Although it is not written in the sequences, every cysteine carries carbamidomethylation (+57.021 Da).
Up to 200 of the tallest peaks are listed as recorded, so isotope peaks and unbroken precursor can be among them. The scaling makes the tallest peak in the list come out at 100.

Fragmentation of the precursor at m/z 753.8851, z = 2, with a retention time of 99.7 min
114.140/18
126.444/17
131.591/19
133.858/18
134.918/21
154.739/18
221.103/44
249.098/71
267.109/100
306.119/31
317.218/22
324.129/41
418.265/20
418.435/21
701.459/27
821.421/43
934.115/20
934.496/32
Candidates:
  EHGMSYTGLITGLK, high
Monoisotopic mass: 1505.7548 Da
Cleavages seen: 5 of 13
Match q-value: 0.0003
Neutral mass: 1505.756 Da
Peak annotations: 249.098: b2-H2O, 267.109: b2, 306.119: b3-H2O, 317.218: y3, 324.129: b3, 418.265: y4, 701.459: y7

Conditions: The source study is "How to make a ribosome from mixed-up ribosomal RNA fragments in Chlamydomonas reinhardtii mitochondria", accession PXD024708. Sample origin: Chlamydomonas reinhardtii. The study characterises the mitochondrial ribosome of the green alga Chlamydomonas reinhardtii by biochemistry, cryo-EM, cryo-ET and amiRNA knockdowns. Mitoribosomes were isolated from purified mitochondria by sucrose density gradients, and gradient fractions were analysed by nanoLC-MS/MS to identify their protein composition. Only one run is deposited here. The peptides come from proteins digested with trypsin. The experiment used Q Exactive as its mass spectrometer.